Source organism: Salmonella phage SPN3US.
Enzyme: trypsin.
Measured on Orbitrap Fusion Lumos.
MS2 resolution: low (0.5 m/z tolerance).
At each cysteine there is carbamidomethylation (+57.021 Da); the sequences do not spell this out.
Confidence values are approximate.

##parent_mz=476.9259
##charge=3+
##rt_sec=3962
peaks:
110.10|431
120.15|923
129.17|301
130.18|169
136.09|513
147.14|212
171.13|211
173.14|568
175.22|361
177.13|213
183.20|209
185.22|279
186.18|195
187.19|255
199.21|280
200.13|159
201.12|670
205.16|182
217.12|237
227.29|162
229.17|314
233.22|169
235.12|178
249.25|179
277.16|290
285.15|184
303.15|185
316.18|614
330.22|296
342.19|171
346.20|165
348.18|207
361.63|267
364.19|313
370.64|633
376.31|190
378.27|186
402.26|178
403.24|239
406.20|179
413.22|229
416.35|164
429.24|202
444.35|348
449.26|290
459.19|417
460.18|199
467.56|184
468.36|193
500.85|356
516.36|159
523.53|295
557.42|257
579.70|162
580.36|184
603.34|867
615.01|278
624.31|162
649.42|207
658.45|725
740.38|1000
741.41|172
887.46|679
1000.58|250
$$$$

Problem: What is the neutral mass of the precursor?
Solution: 1427.756 Da = 3 × (m/z − 1.00728).

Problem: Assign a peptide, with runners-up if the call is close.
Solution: LSDILFHSLNNR
Probability: 99%

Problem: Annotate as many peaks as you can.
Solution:
| m/z | ion |
|---|---|
| 110.10 | imm H |
| 120.15 | imm F |
| 173.14 | a2 |
| 175.22 | y1 |
| 183.20 | b2-H2O |
| 201.12 | b2 |
| 316.18 | b3 |
| 370.64 | y6 2+ |
| 403.24 | y3 |
| 429.24 | b4 |
| 444.35 | y7 2+ |
| 500.85 | y8 2+ |
| 516.36 | y4 |
| 557.42 | y9 2+ |
| 603.34 | y5 |
| 615.01 | y10 2+ |
| 658.45 | y11 2+ |
| 740.38 | y6 |
| 741.41 | y6 iso1 |
| 887.46 | y7 |
| 1000.58 | y8 |